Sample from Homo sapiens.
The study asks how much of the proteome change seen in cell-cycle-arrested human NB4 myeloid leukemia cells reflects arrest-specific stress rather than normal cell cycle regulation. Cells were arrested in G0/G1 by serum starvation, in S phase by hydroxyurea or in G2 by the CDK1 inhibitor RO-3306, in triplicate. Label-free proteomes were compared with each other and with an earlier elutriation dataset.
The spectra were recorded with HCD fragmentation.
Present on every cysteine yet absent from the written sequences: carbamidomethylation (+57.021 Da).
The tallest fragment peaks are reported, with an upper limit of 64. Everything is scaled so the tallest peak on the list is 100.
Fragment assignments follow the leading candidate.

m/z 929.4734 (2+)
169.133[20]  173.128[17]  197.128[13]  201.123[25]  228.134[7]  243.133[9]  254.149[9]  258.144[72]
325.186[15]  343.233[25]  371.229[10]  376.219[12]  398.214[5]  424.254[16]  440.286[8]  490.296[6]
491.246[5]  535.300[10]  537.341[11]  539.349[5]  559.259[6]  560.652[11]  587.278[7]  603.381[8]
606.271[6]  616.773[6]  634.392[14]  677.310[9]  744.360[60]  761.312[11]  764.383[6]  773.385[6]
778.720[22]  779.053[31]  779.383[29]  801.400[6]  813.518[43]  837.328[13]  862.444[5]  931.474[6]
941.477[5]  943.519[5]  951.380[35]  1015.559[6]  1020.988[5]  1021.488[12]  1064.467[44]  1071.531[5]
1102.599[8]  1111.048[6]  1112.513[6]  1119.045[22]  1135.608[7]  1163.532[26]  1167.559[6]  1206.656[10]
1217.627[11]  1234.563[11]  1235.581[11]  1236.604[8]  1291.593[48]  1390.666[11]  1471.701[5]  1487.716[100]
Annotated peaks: {"y4": 376.219, "y5 +N[Deamidated]": 491.246, "y6 +D": 606.271, "y7 +A": 677.310, "y9 +NC": 951.380, "y10 +I": 1064.467, "y11 +V": 1163.532, "y12 +A": 1234.563, "y13 +G": 1291.593, "y14 +V": 1390.666, "y15 +P": 1487.716, "y15^2": 744.360, "b2 +SL": 201.123, "b3 +G": 258.144, "b4 +L": 371.229, "a2": 173.128, "a4": 343.233, "internal-PV-CO": 169.133, "internal-PV": 197.128, "internal-IN": 228.134, "internal-PVG": 254.149, "internal-PVGA": 325.186, "internal-PVGAV": 424.254, "internal-PVGAVI": 537.341}
Candidate peptides:
1. SLGLPVGAVINCADN[Deamidated]TGAK (high)
Modifications: deamidation on N15
Elemental formula: C78H132N22O28S
Monoisotopic mass: 1856.9302 Da
Error: +1.1 ppm
Intensity explained: 60%
Cleavages seen: 13 of 18
Protein: Large ribosomal subunit protein uL14 (RPL23, P62829)
Organism: Homo sapiens
Observed mass: 1856.932 Da